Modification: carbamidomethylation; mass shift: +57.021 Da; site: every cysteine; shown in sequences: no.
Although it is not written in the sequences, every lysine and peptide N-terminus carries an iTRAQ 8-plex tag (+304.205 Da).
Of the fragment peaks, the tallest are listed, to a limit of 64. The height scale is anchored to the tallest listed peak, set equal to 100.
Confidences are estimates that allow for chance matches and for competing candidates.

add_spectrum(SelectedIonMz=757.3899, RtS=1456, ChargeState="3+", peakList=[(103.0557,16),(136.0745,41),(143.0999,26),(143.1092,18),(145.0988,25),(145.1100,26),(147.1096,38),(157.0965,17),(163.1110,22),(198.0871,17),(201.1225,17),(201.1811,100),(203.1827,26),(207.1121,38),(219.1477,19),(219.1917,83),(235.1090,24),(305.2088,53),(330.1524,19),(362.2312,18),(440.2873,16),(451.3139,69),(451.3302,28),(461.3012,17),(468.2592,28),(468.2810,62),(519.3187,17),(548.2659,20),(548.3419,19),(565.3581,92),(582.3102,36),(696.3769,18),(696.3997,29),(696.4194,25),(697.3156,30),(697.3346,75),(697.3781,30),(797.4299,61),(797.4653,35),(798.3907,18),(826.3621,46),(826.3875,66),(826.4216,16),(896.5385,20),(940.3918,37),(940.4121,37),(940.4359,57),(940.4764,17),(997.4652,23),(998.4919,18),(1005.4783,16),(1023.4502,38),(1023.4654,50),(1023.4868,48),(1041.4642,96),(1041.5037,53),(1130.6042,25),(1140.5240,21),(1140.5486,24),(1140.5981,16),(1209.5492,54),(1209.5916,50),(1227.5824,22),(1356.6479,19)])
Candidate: YNDENTVSFVTMNK
Certainty: 99%
Mods: only the fixed ones | Chemical formula: C85[13C]14H156N24[15N]2O32S | Monoisotopic mass: 2269.1510 Da | Backbone bonds with an ion: 11 of 13 | Neutral mass: 2269.148 Da
What each peak is:
y1+: 451.3139
y2+: 565.3581
y3+: 696.3997
y7+: 1130.6042
b1+: 468.2810
b2+: 582.3102
b3+: 697.3346
b4+: 826.3875
b5+: 940.4359
b6+: 1041.4642
b7+: 1140.5486
b8+: 1227.5824
y2-NH3+: 548.3419
b6-H2O+: 1023.4654
b8-H2O+: 1209.5492
b9-H2O+: 1356.6479
a1+: 440.2873
a4+: 798.3907
immonium Y: 136.0745
whole tag: 305.2088

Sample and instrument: Derived from Arachis hypogaea. The sample: run type: fraction series; material: shell; extract: high-pH reversed-phase peptide fraction; itraq channels: mixed treatment conditions. Digestion: trypsin. Instrument | TripleTOF 5600.